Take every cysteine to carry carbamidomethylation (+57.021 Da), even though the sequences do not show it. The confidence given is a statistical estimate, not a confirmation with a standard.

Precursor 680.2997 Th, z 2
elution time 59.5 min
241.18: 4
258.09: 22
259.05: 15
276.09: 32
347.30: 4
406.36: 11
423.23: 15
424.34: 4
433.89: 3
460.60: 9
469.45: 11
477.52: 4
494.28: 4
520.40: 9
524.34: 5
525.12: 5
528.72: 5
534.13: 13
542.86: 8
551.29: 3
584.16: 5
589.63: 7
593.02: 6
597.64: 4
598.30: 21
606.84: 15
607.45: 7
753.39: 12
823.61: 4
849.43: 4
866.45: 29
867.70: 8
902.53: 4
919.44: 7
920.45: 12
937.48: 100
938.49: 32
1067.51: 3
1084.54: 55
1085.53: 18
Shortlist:
1. NGGSHAGGDLAFQE, fairly confident
PTMs: none
Formula: C56H82N18O22
Theoretical neutral mass: 1358.5851 Da
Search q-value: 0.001
From protein: Enolase 1-1 (eno101, P40370)
Protein positions: 155-168
Organism: Schizosaccharomyces pombe
Order not shown by the fragments: N1-A6, G7-D9
Annotation: y2-H2O = 258.09 | y2 = 276.09 | y3 = 423.23 | y3 isotope = 424.34 | b10++ = 433.89 | b11++ = 469.45 | y4 = 494.28 | b6 = 524.34 | b12++ = 542.86 | b13++ = 606.84 | y5 = 607.45 | b9 = 753.39 | b10-NH3 = 849.43 | b10 = 866.45 | b11-H2O = 919.44 | b11-NH3 = 920.45 | b11 = 937.48 | b11 isotope = 938.49 | b12-NH3 = 1067.51 | b12 = 1084.54 | b12 isotope = 1085.53

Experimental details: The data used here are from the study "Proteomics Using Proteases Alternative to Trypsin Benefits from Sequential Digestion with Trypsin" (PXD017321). The sample originates from Schizosaccharomyces pombe OY26. Recorded for this sample: strain: oy26; material: whole cell lysate; extract: in-gel digest with GluC. The protease here was Glu-C. Instrument: LTQ Orbitrap Elite; fragmentation: CID. Fragment m/z values are accurate only to about 0.5.